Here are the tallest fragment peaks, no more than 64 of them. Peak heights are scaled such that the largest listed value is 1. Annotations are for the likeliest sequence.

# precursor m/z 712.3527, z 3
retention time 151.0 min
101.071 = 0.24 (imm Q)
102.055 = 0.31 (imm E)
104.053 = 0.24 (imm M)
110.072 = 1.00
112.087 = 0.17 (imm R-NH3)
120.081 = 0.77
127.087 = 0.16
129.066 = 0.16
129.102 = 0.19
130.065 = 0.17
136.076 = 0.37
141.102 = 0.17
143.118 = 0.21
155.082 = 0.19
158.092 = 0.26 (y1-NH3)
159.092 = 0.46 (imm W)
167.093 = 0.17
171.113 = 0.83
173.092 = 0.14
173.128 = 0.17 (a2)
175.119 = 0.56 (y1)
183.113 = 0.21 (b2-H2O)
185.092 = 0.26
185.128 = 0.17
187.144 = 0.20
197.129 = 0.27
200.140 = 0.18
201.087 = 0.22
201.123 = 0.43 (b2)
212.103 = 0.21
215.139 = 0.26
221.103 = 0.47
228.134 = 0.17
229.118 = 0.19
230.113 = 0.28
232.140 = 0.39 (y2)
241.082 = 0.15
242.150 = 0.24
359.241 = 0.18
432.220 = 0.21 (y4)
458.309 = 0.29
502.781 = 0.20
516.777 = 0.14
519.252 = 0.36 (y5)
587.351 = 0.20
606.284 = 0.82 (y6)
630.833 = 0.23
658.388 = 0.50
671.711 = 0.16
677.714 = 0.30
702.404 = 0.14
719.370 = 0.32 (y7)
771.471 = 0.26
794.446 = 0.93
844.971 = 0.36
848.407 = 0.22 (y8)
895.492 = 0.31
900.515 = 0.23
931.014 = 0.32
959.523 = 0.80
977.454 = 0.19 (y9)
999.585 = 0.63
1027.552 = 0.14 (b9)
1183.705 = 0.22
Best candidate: VTLWNLTQAMEEISSAEGR
Estimated confidence: 0.99
Calculated mass: 2134.0365 Da | Mass error: -0.1 ppm | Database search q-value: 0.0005 | Order taken from the database: V1-T2, L3-A9, A16-E17

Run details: The specimen is from Brugia malayi. Sample details: material: microfilariae; time: microfilariae; treatment: PNGase F deglycosylation in 18O water; extract: total tryptic peptides (no enrichment). The proteins were cleaved with trypsin. Acquisition: HCD on Q Exactive.